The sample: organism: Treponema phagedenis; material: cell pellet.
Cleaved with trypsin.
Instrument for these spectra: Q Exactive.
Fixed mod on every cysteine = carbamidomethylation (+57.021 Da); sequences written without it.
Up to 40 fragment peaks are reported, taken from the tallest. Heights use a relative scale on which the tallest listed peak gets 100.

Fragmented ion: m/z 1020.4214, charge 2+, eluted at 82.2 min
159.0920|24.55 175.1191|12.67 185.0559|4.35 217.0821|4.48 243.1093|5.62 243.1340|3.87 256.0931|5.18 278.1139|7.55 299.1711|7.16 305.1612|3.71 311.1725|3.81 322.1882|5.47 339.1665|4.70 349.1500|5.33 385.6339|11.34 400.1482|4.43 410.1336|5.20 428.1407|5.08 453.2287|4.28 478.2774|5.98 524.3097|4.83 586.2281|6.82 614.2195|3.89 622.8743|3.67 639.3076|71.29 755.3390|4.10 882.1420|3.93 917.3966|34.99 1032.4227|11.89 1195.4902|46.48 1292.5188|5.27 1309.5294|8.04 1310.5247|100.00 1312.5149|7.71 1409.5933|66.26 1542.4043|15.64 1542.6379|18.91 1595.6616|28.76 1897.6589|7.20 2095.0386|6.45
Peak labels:
- y1, 175.12
- y2, 322.19
- y3, 453.23
- y4, 639.31
- y6, 917.40
- y7, 1032.42
- y8, 1195.49
- y9, 1310.52
- y10, 1409.59
- y11, 1595.66
- y2-NH3, 305.16
- y9-H2O, 1292.52
- b2-H2O, 185.06
- b3-H2O, 256.09
- b5-NH3, 428.14
- b6-NH3, 614.22
- internal AGN, 243.11
- Imm-W, 159.09
Candidate peptides:
* DSAGNWVN[+0.9840]YDYDWMFR, 99%
Molecular formula: C93H118N22O29S
Calculated monoisotopic mass: 2038.8156 Da
Mass error: +6.2 ppm
Explained intensity: 74%
Bond coverage: 10 of 15
Source protein: glycerophosphodiester phosphodiesterase (glpQ, A0AAE6IW36)
Protein positions: 243-258
Neutral mass: 2038.828 Da